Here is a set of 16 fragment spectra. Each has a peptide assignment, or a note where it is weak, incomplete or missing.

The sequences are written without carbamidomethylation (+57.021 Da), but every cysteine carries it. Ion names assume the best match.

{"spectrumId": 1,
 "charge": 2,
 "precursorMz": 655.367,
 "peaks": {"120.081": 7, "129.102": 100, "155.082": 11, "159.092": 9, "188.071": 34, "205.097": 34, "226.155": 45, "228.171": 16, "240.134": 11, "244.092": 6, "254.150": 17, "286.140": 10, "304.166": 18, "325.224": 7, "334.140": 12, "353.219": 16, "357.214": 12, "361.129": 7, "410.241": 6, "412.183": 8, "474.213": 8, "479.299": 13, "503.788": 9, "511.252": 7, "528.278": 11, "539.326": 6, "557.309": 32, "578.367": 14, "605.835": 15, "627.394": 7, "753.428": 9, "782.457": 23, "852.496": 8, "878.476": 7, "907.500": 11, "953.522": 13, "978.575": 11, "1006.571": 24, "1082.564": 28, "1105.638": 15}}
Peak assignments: y1 +W (205.097); y2 +V (304.166); y5 +PGV (557.309); y7 +PK (782.457); y9 +GN (953.522); y10 +E (1082.564); y11^2+ +K (605.835); b2 +VK (228.171); b3 +E (357.214); b5 +GN (528.278); b7 +PK (753.428); b9 +PG (907.500); b10 +V (1006.571); b10^2+ (503.788); b11 +V (1105.638); b5-NH3 (511.252); a10 (978.575); internal PG (155.082); internal PK (226.155); internal PGV (254.150); internal PGVV (353.219); internal PKPGV (479.299); internal PKPGVV (578.367); immonium W (159.092)
Rank 1: VKEGNPKPGVVW (0.99)
Monoisotopic mass: 1308.7190 Da | Backbone bonds with an ion: 8 of 11 | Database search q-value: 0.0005 | Species: Caenorhabditis elegans

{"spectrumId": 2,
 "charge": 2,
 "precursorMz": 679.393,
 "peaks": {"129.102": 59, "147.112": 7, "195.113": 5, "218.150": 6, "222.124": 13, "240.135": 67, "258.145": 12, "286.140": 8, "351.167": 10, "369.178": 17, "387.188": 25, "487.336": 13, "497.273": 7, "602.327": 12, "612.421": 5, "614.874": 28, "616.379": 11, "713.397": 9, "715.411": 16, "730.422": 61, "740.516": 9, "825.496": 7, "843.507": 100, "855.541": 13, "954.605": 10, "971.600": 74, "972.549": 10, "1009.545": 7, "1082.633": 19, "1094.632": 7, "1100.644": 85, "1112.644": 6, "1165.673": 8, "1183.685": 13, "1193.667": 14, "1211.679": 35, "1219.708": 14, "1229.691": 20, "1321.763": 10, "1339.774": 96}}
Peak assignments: y1 +K (147.112); y2 +A (218.150); y4 +RL (487.336); y5 +E (616.379); y6 +N (730.422); y7 +L (843.507); y8 +K (971.600); y9 +E (1100.644); y10^2+ +K (614.874); b2 +EK (258.145); b3 +E (387.188); b10 (1211.679); y1-H2O (129.102); y6-NH3 (713.397); y7-H2O (825.496); y9-H2O (1082.633); b2-H2O (240.135); b3-H2O (369.178); b4-H2O (497.273); b8-H2O (1009.545); b10-H2O (1193.667); a10 (1183.685)
Rank 1: EKEKLNERLAK (0.99)
Monoisotopic mass: 1356.7725 Da | Backbone bonds with an ion: 9 of 10 | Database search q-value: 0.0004

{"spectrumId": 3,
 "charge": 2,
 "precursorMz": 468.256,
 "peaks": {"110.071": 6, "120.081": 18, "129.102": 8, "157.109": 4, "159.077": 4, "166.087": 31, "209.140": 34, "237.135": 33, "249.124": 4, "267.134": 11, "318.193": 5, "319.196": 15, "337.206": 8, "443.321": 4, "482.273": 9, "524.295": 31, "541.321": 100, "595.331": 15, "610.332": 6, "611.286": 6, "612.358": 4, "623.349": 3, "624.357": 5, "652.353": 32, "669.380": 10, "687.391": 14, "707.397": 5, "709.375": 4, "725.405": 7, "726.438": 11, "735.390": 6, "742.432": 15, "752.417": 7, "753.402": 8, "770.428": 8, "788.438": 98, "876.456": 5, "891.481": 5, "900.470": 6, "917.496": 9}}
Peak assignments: y1 +F (166.087); y2 +T (267.134); b4 (541.321); b5 +A (612.358); b6 +G (669.380); b7 +T (770.428); y2-H2O (249.124); b4-NH3 (524.295); b5-NH3 (595.331); b6-NH3 (652.353); b7-H2O (752.417); b7-NH3 (753.402); a7 (742.432); internal GT (159.077); immonium F (120.081)
Rank 1: RRLDAGTF (0.99)
Monoisotopic mass: 934.4985 Da | Backbone bonds with an ion: 4 of 7 | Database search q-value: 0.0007 | Species: Caenorhabditis elegans

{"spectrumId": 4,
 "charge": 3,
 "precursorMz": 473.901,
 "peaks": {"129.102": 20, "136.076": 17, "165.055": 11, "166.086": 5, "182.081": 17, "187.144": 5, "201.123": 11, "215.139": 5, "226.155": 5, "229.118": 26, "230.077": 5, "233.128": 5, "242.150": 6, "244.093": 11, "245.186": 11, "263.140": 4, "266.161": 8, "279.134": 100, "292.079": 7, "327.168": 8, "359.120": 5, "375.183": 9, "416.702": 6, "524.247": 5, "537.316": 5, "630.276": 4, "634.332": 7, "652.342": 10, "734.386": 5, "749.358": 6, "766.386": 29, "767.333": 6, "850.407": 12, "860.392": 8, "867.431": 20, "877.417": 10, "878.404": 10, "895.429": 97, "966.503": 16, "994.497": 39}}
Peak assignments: y1 +Y (182.081); y2 +P (279.134); b2 +KH (266.161); b5 +GTL (537.316); b6 +D (652.342); b7 +N (766.386); b8 +E (895.429); b9 +V (994.497); b6-H2O (634.332); b7-NH3 (749.358); b7-NH3^2+ (375.183); b8-H2O (877.417); b8-NH3 (878.404); a8 (867.431); a9 (966.503); internal TL-CO (187.144); internal LD-CO (201.123); internal TL (215.139); internal LD (229.118); internal DN (230.077); internal NE (244.093); internal DNE (359.120); immonium Y (136.076)
Rank 1: KHGTLDNEVFPY (0.99)
Monoisotopic mass: 1418.6830 Da | Backbone bonds with an ion: 8 of 11 | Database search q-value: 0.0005 | Species: Caenorhabditis elegans

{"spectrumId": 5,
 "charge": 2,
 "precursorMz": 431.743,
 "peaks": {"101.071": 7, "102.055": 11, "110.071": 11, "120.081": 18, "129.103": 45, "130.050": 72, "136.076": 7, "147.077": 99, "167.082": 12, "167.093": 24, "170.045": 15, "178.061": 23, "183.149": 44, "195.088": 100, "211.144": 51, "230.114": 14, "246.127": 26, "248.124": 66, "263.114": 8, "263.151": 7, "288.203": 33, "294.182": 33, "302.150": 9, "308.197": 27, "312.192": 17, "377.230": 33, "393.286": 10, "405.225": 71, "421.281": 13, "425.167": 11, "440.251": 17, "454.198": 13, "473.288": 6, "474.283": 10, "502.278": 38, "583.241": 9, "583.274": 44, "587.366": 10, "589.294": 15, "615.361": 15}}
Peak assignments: y1 +Q (147.077); y2 +T (248.124); b2 +GH (195.088); b4 +PL (405.225); b5 +P (502.278); b6 +I (615.361); y1-NH3 (130.050); y2-H2O (230.114); y4-H2O (440.251); a2 (167.093); a4 (377.230); a5 (474.283); a6 (587.366); internal PL-CO (183.149); internal PL (211.144); internal PIT-H2O (294.182); internal PLP (308.197); internal PIT (312.192); internal PLPI (421.281); immonium Q (101.071); immonium H (110.071)
Rank 1: GHPLPITQ (0.99)
Monoisotopic mass: 861.4709 Da | Backbone bonds with an ion: 5 of 7 | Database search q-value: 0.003 | Species: Caenorhabditis elegans

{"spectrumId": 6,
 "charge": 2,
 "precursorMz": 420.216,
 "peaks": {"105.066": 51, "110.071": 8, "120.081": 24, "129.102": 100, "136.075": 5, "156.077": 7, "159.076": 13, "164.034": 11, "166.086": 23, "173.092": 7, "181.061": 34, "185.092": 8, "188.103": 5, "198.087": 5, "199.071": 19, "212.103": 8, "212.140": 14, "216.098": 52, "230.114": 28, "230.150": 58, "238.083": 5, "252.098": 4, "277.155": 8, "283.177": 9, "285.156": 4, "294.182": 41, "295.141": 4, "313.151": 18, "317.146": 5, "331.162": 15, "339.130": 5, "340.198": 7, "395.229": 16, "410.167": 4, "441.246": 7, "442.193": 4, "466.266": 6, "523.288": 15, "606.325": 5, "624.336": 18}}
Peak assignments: y1 +F (166.086); y2 +K (294.182); y3 +T (395.229); y4 +A (466.266); y5 +G (523.288); y6 +T (624.336); b2 +SQ (216.098); b3 +T (317.146); y2-NH3 (277.155); y6-H2O (606.325); b2-H2O (198.087); b2-NH3 (199.071); a2 (188.103); internal TGA-H2O (212.103); internal TGA (230.114); internal TGAT (331.162); immonium F (120.081)
Rank 1: SQTGATKF (0.99)
Monoisotopic mass: 838.4185 Da | Backbone bonds with an ion: 6 of 7 | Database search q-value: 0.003 | Species: Caenorhabditis elegans

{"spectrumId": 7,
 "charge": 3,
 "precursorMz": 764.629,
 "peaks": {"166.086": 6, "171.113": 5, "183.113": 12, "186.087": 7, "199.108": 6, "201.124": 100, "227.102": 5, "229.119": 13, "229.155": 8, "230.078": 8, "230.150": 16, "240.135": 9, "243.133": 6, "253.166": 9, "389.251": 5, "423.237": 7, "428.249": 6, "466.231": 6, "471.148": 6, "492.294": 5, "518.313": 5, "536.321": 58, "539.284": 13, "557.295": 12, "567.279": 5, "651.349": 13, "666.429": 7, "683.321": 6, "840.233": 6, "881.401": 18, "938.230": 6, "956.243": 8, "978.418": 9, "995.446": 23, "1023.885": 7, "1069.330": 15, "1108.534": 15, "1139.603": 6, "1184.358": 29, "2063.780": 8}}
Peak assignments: y1 +F (166.086); y3 +RT (423.237); y4 +I (536.321); y5 +D (651.349); y7 +DD (881.401); y8 +N (995.446); y9 +I (1108.534); y18 (2063.780); b2 +DL (229.119); b10 (1069.330); b11 +D (1184.358); y4-H2O (518.313); y8-NH3 (978.418); y18-NH3^2+ (1023.885); a2 (201.124); internal LG (171.113); internal GGA (186.087); internal ND (230.078)
Rank 1: DLGGADDEEEDINDDDIRTF, carrying a calcium ion in place of two protons (+37.947 Da) at an undetermined site (0.40)

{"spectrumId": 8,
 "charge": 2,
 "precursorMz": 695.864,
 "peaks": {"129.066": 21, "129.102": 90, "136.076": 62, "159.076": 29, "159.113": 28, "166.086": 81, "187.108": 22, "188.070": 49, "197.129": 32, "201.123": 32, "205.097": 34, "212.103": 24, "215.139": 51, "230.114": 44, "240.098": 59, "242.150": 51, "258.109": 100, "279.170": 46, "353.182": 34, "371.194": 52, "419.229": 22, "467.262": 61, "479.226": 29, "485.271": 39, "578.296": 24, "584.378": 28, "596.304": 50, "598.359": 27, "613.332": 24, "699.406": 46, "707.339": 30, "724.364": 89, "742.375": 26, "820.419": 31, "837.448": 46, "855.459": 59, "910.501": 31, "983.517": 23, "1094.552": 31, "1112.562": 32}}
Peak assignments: y1 +F (166.086); y2 +I (279.170); b2 +EQ (258.109); b4 +KV (485.271); b6 +EQ (742.375); b7 +L (855.459); b8 +Q (983.517); b9 +E (1112.562); b2-H2O (240.098); b4-H2O (467.262); b5-H2O (596.304); b6-H2O (724.364); b7-H2O (837.448); b7-H2O^2+ (419.229); b9-H2O (1094.552); a2 (230.114); internal QL (242.150); internal EQL-H2O (353.182); internal EQL (371.194)
Rank 1: EQKVEQLQEIF (0.99)
Monoisotopic mass: 1389.7140 Da | Backbone bonds with an ion: 7 of 10 | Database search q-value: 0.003 | Species: Caenorhabditis elegans

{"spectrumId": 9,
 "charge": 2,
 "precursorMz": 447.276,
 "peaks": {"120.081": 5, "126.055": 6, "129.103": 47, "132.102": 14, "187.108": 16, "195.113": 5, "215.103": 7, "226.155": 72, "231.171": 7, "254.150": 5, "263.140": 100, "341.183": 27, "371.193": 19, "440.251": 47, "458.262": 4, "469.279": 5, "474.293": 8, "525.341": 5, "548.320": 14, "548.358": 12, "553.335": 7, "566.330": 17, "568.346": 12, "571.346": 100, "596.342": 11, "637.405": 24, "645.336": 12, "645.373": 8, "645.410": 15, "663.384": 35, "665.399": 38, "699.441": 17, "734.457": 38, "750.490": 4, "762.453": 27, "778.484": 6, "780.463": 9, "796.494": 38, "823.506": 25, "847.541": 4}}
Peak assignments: y1 +L (132.102); y2 +V (231.171); y4 +KD (474.293); y5 +P (571.346); y6 +K (699.441); y7 +P (796.494); b2 +PP (195.113); b5 +KPK (548.358); b6 +D (663.384); b7 +V (762.453); y5-H2O (553.335); y7-H2O (778.484); b6-H2O (645.373); a7 (734.457); internal PKD (341.183); internal PKDV (440.251); internal KPKD (469.279); internal PKPKD (566.330); internal PKPKDV (665.399)
Rank 1: PPKPKDVL (0.99)
Monoisotopic mass: 892.5382 Da | Backbone bonds with an ion: 7 of 7 | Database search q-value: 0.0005

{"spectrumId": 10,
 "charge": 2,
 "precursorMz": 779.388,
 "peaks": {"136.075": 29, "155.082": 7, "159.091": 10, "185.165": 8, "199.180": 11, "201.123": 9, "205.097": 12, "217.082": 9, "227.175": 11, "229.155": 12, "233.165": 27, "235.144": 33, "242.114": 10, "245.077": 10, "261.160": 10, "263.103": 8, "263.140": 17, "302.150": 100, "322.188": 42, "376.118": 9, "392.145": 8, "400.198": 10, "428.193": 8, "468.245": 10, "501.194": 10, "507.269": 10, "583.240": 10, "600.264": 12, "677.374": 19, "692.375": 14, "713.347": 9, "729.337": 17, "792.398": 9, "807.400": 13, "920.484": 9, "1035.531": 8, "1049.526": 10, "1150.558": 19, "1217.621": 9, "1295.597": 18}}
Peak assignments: y2 +RF (322.188); y5 +GGA (507.269); y7 +AV (677.374); y8 +D (792.398); b2 +IF (261.160); y13-H2O^2+ (713.347); a2 (233.165); internal FDE (392.145)
Rank 1: IFFDEIDAVGGARF at M+1 (0.75)

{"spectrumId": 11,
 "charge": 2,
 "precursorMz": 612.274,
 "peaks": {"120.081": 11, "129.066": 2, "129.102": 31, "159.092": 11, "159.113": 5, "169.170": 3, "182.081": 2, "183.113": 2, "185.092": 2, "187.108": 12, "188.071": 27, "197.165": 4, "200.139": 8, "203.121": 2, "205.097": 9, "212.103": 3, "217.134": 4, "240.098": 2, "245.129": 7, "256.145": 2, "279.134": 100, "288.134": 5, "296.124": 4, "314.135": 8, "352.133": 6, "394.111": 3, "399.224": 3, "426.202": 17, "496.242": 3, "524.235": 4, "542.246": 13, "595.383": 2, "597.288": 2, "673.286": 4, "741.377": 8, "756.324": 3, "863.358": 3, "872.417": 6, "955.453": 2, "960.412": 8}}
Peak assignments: y1 +W (205.097); y2 +M(ox) (352.133); b2 +AK (200.139); b7 (741.377); b8 +M (872.417); y2-CH4SO (288.134); y7-CH4SO (863.358); y8-CH4SO (960.412); b2-NH3 (183.113); b5-NH3 (496.242); b9-CH4SO (955.453); immonium W (159.092)
Rank 1: AKPSEIDMM(ox)W (0.90)
Monoisotopic mass: 1222.5362 Da | Backbone bonds with an ion: 4 of 9 | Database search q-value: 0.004 | Species: Caenorhabditis elegans

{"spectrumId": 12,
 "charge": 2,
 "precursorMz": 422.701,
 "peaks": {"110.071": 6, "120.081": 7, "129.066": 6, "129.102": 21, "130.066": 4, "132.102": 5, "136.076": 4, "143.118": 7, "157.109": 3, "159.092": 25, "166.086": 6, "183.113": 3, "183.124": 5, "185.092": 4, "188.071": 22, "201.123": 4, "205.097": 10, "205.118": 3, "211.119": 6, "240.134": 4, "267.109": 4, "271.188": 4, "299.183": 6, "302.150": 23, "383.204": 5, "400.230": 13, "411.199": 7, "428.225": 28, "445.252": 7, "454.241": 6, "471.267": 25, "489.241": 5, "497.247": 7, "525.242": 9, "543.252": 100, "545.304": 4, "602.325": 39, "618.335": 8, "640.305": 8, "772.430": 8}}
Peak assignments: y1 +W (205.097); y2 +P (302.150); b3 +RAA (299.183); b4 +E (428.225); b5 +D (543.252); b6 +P (640.305); b2-NH3 (211.119); b4-NH3 (411.199); b5-H2O (525.242); a3 (271.188); a4 (400.230); immonium W (159.092)
Rank 1: RAAEDPW (0.99)
Monoisotopic mass: 843.3875 Da | Backbone bonds with an ion: 4 of 6 | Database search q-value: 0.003 | Species: Caenorhabditis elegans

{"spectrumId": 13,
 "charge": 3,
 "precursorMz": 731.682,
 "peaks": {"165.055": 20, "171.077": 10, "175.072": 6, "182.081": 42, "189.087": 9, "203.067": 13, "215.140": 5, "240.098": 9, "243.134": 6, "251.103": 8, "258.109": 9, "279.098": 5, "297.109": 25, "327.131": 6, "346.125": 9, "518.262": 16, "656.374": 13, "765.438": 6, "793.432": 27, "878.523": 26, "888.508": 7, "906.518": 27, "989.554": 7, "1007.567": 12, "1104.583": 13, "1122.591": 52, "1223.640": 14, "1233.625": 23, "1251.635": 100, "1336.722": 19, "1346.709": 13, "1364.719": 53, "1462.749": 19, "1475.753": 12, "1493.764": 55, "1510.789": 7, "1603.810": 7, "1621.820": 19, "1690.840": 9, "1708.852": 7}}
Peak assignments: y1 +Y (182.081); y2 +D (297.109); b5 (656.374); b6 +H (793.432); b7 +I (906.518); b8 +T (1007.567); b9 +D (1122.591); b10 +E (1251.635); b11 +I (1364.719); b12 +E (1493.764); b13 +Q (1621.820); b14 +S (1708.852); y2-H2O (279.098); b7-H2O (888.508); b8-H2O (989.554); b9-H2O (1104.583); b10-H2O (1233.625); b11-H2O (1346.709); b12-H2O (1475.753); b13-H2O (1603.810); b14-H2O (1690.840); a6 (765.438); a7 (878.523); a10 (1223.640); a11 (1336.722); internal ST-H2O (171.077); internal SD-CO (175.072); internal ST (189.087); internal SD (203.067); internal IT (215.140); internal EQ-H2O (240.098); internal IE (243.134); internal EQ (258.109); internal TDE (346.125)
Rank 1: EKRIEHITDEIEQSTSDY (0.99)
Monoisotopic mass: 2192.0233 Da | Backbone bonds with an ion: 12 of 17 | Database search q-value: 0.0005

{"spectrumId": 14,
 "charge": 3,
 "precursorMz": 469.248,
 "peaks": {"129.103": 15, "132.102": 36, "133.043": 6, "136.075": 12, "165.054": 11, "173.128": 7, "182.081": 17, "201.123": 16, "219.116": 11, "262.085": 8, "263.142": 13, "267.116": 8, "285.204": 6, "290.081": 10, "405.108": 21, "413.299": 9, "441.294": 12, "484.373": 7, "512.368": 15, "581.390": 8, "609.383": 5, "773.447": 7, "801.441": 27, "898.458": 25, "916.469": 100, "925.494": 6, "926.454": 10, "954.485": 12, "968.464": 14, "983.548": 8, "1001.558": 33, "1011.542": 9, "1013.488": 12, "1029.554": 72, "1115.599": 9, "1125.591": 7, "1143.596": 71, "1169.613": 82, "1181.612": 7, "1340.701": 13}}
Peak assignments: y1 +L (132.102); y2 +M (263.142); b2 +RK (285.204); b3 +K (413.299); b4 +V (512.368); b6 +CE (801.441); b7 +D (916.469); b8 +L (1029.554); b9 +N (1143.596); b7-H2O (898.458); b8-H2O (1011.542); b9-H2O (1125.591); a4 (484.373); a6 (773.447); a8 (1001.558); a9 (1115.599); internal CE-CO (262.085); internal CE (290.081); internal CED (405.108); immonium C(cam) (133.043)
Rank 1: RKKVCEDLNML (0.99)
Monoisotopic mass: 1404.7217 Da | Backbone bonds with an ion: 8 of 10 | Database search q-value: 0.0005 | Species: Caenorhabditis elegans

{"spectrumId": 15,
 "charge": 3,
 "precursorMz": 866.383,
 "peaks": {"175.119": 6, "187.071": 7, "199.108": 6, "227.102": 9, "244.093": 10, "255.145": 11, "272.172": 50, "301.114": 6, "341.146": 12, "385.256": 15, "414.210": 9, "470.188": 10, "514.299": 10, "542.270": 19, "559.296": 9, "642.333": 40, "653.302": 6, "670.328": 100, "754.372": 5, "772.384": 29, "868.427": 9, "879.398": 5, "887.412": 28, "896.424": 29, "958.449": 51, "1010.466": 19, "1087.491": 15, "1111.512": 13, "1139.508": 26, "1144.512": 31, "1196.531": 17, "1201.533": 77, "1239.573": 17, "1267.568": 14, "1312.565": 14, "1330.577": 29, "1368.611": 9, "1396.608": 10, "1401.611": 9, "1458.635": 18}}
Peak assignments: y1 +R (175.119); y2 +P (272.172); y3 +I (385.256); y4 +E (514.299); y6 +EE (772.384); y7 +D (887.412); y8 +A (958.449); y9 +E (1087.491); y10 +G (1144.512); y11 +G (1201.533); y12 +E (1330.577); y13 +A (1401.611); y14 +G (1458.635); b3 +REQ (414.210); b4 +Q (542.270); b5 +Q (670.328); b7 +PE (896.424); b8 +N (1010.466); b9 +E (1139.508); b10 +G (1196.531); b11 +A (1267.568); b12 +E (1396.608); y2-NH3 (255.145); y6-H2O (754.372); y12-H2O (1312.565); b5-NH3 (653.302); b7-NH3 (879.398); a5 (642.333); a7 (868.427); a9 (1111.512); a11 (1239.573); a12 (1368.611); internal EG (187.071); internal PE-CO (199.108); internal PE (227.102); internal EN (244.093); internal NEG (301.114); internal PEN (341.146); internal PENE (470.188)
Rank 1: REQQQPENEGAEGGEADEEEIPR (0.99)
Monoisotopic mass: 2596.1273 Da | Backbone bonds with an ion: 18 of 22 | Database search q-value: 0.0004 | Species: Caenorhabditis elegans

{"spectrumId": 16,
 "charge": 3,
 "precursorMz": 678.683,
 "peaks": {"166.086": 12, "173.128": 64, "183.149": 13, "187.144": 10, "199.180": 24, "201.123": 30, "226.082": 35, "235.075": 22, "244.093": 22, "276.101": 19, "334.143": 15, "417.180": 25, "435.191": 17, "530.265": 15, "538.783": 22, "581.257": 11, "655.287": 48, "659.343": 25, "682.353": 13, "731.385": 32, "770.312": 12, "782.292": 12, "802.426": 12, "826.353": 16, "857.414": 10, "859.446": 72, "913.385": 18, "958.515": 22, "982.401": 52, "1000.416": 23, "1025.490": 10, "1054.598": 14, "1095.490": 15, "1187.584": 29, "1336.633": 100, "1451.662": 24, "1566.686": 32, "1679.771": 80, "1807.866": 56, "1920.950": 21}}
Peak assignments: y5 (655.287); y6 +D (770.312); y8 +PD (982.401); y11 +VRV (1336.633); y12 +D (1451.662); y13 +D (1566.686); y14 +I (1679.771); y15 +K (1807.866); y16 +L (1920.950); a2 (199.180)
Rank 1: ILKIDDVRVPDDERMGY (0.99)
Monoisotopic mass: 2033.0252 Da | Backbone bonds with an ion: 9 of 16 | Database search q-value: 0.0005 | Species: Caenorhabditis elegans

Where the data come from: Organism: Caenorhabditis elegans. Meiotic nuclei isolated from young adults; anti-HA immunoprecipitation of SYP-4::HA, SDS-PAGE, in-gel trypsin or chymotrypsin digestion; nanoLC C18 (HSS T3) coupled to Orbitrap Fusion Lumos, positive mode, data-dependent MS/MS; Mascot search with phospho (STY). For digestion, chymotrypsin was used.